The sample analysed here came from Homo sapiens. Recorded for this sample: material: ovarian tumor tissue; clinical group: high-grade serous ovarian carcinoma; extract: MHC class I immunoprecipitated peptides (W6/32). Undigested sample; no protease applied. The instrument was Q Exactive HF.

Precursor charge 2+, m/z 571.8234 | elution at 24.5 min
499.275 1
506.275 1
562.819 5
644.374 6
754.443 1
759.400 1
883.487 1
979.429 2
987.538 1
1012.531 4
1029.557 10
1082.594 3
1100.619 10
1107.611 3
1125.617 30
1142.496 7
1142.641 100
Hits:
  RARDVREQL (high)
PTMs: none | Mass error: +0.6 ppm | Share of listed intensity explained: 63% | Bonds covered: 5 of 8 | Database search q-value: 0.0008 | Order not shown by the fragments: R1-R3, V5-R6
Fragment matches:
ion	m/z
b4	499.275
b8++	506.275
precursor-H2O++	562.819
y5	644.374
b6	754.443
y6	759.400
b7	883.487
precursor	1142.641